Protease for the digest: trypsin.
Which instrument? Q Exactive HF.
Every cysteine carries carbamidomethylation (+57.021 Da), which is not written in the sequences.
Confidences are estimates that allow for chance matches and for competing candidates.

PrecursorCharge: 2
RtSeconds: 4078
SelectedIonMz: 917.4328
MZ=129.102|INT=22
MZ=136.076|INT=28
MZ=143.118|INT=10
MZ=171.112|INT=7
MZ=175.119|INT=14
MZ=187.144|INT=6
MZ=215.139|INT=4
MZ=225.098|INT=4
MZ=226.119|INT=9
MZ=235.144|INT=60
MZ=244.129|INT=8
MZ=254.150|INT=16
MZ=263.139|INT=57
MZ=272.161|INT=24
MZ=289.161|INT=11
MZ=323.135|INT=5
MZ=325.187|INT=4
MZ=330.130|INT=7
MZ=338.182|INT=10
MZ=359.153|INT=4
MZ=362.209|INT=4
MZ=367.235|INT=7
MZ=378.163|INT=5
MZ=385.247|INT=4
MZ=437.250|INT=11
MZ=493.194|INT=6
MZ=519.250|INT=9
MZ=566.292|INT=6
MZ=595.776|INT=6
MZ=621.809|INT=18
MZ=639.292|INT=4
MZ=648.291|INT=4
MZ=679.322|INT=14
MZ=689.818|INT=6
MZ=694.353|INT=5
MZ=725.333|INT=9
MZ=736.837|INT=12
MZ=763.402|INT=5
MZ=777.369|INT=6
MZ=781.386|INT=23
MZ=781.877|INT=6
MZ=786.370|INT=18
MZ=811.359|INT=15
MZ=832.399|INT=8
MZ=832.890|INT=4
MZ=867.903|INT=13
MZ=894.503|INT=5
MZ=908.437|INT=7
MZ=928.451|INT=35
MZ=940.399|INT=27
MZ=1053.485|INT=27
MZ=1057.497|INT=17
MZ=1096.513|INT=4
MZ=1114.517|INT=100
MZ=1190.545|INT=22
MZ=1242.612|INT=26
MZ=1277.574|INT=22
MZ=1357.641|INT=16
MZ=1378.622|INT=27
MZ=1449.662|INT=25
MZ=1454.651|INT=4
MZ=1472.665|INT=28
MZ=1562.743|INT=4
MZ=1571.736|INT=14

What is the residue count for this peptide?
Its length is 15 residues.

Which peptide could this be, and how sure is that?
VYVDDKGEFSQEVYR
Conf.: confident, 99%

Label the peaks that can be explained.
[(136.076, "immonium Y"), (175.119, "y1"), (235.144, "a2"), (244.129, "int(DK)"), (263.139, "b2"), (330.130, "int(VDD)"), (338.182, "y2"), (359.153, "int(DDK)"), (362.209, "b3"), (378.163, "int(YVD)"), (437.250, "y3"), (493.194, "int(YVDD)"), (566.292, "y4"), (621.809, "y10²⁺"), (679.322, "y11²⁺"), (694.353, "y5"), (736.837, "y12²⁺"), (781.386, "y6"), (786.370, "y13²⁺"), (867.903, "y14²⁺"), (908.437, "parent-H2O²⁺"), (928.451, "y7"), (1053.485, "b9"), (1057.497, "y8"), (1096.513, "y9-H2O"), (1114.517, "y9"), (1242.612, "y10"), (1357.641, "y11"), (1454.651, "y12-H2O"), (1472.665, "y12"), (1571.736, "y13")]
Likely also present: GITIATSHIEYETENR, 2+, precursor 917.45. Ions: b2 171.112, b3 272.161, y2 289.161, b4 385.247, y4 519.250, y5 648.291, y6 811.359, b9 894.503, y7 940.399, y9 1190.545, y10 1277.574, y11 1378.622, y12 1449.662, y13 1562.743